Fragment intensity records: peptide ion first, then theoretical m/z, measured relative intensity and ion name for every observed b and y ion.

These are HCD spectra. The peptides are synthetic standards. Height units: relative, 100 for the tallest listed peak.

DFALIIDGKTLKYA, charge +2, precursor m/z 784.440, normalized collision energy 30
253.118 14 y2
263.103 43 b2
334.140 100 b3
381.213 8 y3
447.224 49 b4
494.297 3 y4
504.790 3 y9(2+)
560.308 20 b5
595.345 3 y5
617.874 4 y11(2+)
653.392 3 y12(2+)
673.392 4 b6
723.440 3 y6
739.916 5 b13(2+)
780.461 14 y7
788.419 3 b7
895.488 16 y8
1008.572 32 y9
1074.583 4 b10
1121.656 20 y10
1187.667 3 b11
1234.741 7 y11
1315.762 3 b12

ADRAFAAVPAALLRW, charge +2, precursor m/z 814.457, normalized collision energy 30
187.071 1 b2
205.097 2 y1
343.172 8 b3
361.198 1 y2
401.714 1 b8(2+)
414.210 2 b4
450.240 1 b9(2+)
474.282 1 y3
485.759 2 b10(2+)
521.277 3 b11(2+)
561.278 1 b5
577.819 1 b12(2+)
587.366 1 y4
632.315 1 b6
658.404 1 y5
703.352 2 b7
712.412 16 b14(2+)
721.425 100 y13(2+)
729.441 1 y6
778.938 1 y14(2+)
802.421 9 b8
826.493 12 y7
925.562 3 y8
970.510 1 b10
996.599 3 y9
1041.548 2 b11
1067.636 3 y10
1154.632 2 b12
1214.704 2 y11
1285.742 4 y12

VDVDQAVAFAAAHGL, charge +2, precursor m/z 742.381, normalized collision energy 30
132.102 3 y1
189.123 1 y2
215.103 72 b2
314.171 19 b3
326.182 73 y3
379.203 2 y8(2+)
397.219 25 y4
429.198 24 b4
468.257 34 y5
528.285 2 y11(2+)
539.294 36 y6
557.257 11 b5
628.294 35 b6
686.362 49 y7
727.362 7 b7
757.399 100 y8
798.399 3 b8
856.468 63 y9
927.505 53 y10
945.468 1 b9
1055.563 14 y11
1170.590 29 y12
1269.659 6 y13
1384.686 4 y14

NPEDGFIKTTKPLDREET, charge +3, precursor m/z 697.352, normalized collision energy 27
120.066 5 y1
212.103 19 b2
341.146 12 b3
430.211 42 y7(2+)
456.173 8 b4
494.259 9 y8(2+)
501.748 1 b9(2+)
513.194 2 b5
534.252 9 y4
544.783 3 y9(2+)
552.272 1 b10(2+)
595.307 15 y10(2+)
616.320 9 b11(2+)
649.279 8 y5
660.262 3 b6
664.846 1 b12(2+)
715.896 8 y12(2+)
762.363 7 y6
773.346 3 b7
778.901 1 b14(2+)
789.430 4 y13(2+)
817.941 31 y14(2+)
859.416 100 y7
875.455 47 y15(2+)
901.441 1 b8
939.976 28 y16(2+)
987.511 6 y8
988.502 10 y17(2+)
1002.489 3 b9
1088.558 5 y9
1103.537 3 b10
1189.606 5 y10
1231.632 2 b11
1317.701 2 y11

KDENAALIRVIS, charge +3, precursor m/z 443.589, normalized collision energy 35
106.050 28 y1
219.134 3 y2
244.129 10 b2
279.630 3 b5(2+)
373.172 7 b3
474.303 27 y4
487.215 31 b4
506.283 63 b9(2+)
555.817 15 b10(2+)
558.252 66 b5
587.388 92 y5
612.359 3 b11(2+)
629.289 29 b6
700.472 100 y6
742.373 5 b7
771.509 17 y7
855.457 2 b8

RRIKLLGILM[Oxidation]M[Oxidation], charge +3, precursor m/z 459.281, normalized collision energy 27
166.053 47 y1
277.698 1 b4(2+)
313.089 23 y2
334.240 1 b5(2+)
390.782 2 b6(2+)
419.293 3 b7(2+)
426.173 5 y3
475.835 38 b8(2+)
532.377 100 b9(2+)
605.894 100 b10(2+)
837.578 1 b7

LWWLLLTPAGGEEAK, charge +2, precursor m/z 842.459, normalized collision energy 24
147.113 17 y1
218.150 6 y2
300.171 42 b2
486.250 50 b3
599.334 45 b4
661.315 29 y7
692.877 16 y13(2+)
712.418 49 b5
758.368 100 y8
785.917 9 y14(2+)
825.502 28 b6
859.416 84 y9
926.550 25 b7
972.500 71 y10
1085.584 50 y11
1198.668 18 y12
1384.747 18 y13

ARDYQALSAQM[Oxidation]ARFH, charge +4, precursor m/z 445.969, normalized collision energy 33
156.077 80 y1
172.090 2 b3(2+)
228.146 11 b2
253.622 3 b4(2+)
265.645 1 y4(2+)
269.131 3 y6(3+)
303.145 15 y2
317.651 20 b5(2+)
321.820 1 y8(3+)
339.163 7 y5(2+)
343.172 58 b3
353.169 7 b6(2+)
359.515 1 y9(3+)
383.194 1 y10(3+)
403.192 28 y6(2+)
409.711 1 b7(2+)
438.711 38 y7(2+)
459.246 16 y3
482.227 100 y8(2+)
506.236 56 b4
530.283 39 y4
538.769 17 y9(2+)
574.287 9 y10(2+)
634.294 61 b5
638.317 1 y11(2+)
677.319 70 y5
705.331 60 b6
805.377 13 y6
818.416 2 b7
876.414 6 y7
963.447 8 y8

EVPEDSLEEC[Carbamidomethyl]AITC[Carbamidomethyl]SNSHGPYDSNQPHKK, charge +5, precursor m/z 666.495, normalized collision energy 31
147.113 8 y1
229.118 14 b2
275.208 8 y2
419.730 11 y7(2+)
477.244 4 y8(2+)
509.319 21 y4
619.276 18 y16(3+)
635.812 7 y11(2+)
652.959 45 y17(3+)
657.273 7 b6
690.653 17 y18(3+)
704.342 12 y12(2+)
714.332 4 y19(3+)
747.858 8 y13(2+)
767.676 7 y20(3+)
770.357 9 b7
804.879 10 y14(2+)
838.453 10 y7
848.395 39 y15(2+)
899.399 6 b8
920.410 5 y24(3+)
928.411 35 y16(2+)
953.480 5 y8
978.935 100 y17(2+)
1035.477 22 y18(2+)
1070.995 7 y19(2+)
1151.010 5 y20(2+)
1213.596 10 y10
1270.617 8 y11

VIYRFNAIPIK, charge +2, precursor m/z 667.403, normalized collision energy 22
147.113 18 y1
213.160 3 b2
357.250 97 y3
432.740 4 b7(2+)
470.334 2 y4
489.282 4 b8(2+)
537.808 11 b9(2+)
793.436 3 b6
864.473 8 b7
977.557 100 b8
1121.647 2 y9
1187.693 15 b10

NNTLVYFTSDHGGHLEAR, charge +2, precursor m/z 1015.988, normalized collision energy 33
175.119 35 y1
229.093 100 b2
246.156 27 y2
330.141 50 b3
443.225 18 b4
542.293 18 b5
739.385 37 y7
876.443 59 y8
1078.502 31 y10
1179.550 23 y11
1489.682 22 y13